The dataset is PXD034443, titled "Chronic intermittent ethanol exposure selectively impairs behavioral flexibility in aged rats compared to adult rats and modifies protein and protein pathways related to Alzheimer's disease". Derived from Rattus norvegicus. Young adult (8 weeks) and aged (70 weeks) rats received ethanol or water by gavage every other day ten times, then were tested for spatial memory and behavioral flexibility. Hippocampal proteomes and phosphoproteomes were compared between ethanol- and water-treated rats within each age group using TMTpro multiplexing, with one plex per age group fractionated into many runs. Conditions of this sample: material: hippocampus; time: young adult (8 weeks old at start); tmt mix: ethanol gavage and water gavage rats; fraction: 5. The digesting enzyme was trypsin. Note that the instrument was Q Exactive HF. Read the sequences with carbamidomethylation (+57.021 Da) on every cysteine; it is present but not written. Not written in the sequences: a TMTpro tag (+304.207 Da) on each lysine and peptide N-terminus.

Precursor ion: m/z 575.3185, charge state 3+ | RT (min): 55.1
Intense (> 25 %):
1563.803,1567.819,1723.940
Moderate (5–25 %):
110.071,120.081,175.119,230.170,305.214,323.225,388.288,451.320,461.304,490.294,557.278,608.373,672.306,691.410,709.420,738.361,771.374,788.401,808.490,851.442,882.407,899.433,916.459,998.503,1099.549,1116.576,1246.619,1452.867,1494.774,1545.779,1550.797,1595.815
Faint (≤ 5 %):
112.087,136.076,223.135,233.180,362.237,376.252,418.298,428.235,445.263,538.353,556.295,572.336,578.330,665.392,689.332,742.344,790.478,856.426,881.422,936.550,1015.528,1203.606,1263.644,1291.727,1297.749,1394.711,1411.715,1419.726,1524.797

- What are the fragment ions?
  175.119 [y1 +R], 445.263 [y3 +NR], 223.135 [y3++], 689.332 [y5 +DE], 788.401 [y6 +V], 916.459 [y7 +Q], 1015.528 [y8 +V], 1116.576 [y9 +T], 1263.644 [y10 +F], 362.237 [b1 +G], 461.304 [b2 +V], 608.373 [b3 +F], 709.420 [b4 +T], 808.490 [b5 +V], 936.550 [b6 +Q], 428.235 [y3-NH3], 556.295 [y4-H2O], 557.278 [y4-NH3], 672.306 [y5-NH3], 771.374 [y6-NH3], 899.433 [y7-NH3], 998.503 [y8-NH3], 1099.549 [y9-NH3], 1246.619 [y10-NH3], 691.410 [b4-H2O], 790.478 [b5-H2O], 1723.940 [precursor], 112.087 [immonium R-NH3], 120.081 [immonium F], 305.214 [whole tag]

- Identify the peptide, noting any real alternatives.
  GVFTVQVDENRR, probability 99%

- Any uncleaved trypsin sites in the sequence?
  Uncut after R11; total 1.

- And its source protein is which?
  Laminin subunit alpha 2 (Lama2, A0A8I5ZPP7), residues 2714 to 2725; number of other genes with the same peptide: 1.

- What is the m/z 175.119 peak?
  m/z 175.119, ion y1, the last residue (R), charge 1+.

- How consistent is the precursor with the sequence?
  Taking 575.3185 as the calculated m/z, the error equals -0.1 ppm.